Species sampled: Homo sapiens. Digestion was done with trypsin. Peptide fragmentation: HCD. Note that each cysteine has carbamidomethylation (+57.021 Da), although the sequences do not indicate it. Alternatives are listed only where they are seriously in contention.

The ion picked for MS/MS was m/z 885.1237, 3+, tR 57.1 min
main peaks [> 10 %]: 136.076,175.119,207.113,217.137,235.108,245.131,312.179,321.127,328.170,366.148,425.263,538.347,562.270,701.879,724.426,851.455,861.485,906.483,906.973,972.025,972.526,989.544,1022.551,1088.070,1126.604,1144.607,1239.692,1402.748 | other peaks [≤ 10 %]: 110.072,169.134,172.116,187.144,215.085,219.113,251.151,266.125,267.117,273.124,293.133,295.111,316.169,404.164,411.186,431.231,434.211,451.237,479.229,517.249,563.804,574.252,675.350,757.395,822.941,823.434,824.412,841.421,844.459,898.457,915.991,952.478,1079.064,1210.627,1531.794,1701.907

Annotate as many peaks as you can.
207.113: a2
235.108: b2
136.076: immonium Y
366.148: b3
861.485: y6
1126.604: y8
906.973: y14-17(2+)
1022.551: y16(2+)
989.544: y7
724.426: y5
425.263: y3
972.526: y7-17
1088.070: y17(2+)
851.455: y13(2+)
175.119: y1
217.137: internal-ML-28
538.347: y4
245.131: internal-ML
312.179: y2
1402.748: y10
972.025: y15(2+)
1239.692: y9
701.879: y10(2+)
906.483: y14-18(2+)
1144.607: y18(2+)
110.072: immonium H
563.804: y8(2+)
479.229: b4
1531.794: y11
1079.064: y17-18(2+)
1701.907: y13
295.111: internal-YM
251.151: internal-LH
451.237: a4
267.117: internal-YM-28
822.941: y12(2+)
824.412: b7
844.459: y6-17
757.395: y11-18(2+)
266.125: internal-HQ

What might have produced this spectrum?
AYMLMTLQGLEYLHQHWILHR (prob. 99%)

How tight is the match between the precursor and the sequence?
The error is +1.3 ppm relative to the theoretical m/z of 885.1225.

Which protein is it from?
Cyclin-dependent kinase 7 (CDK7, P50613), residues 116 to 136.

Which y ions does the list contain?
y1, y2, y3, y4, y5, y6, y7, y8, y9, y10, y11, y12, y13, y15, y16, y17 and y18.

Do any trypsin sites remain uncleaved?
Missed cleavages: none.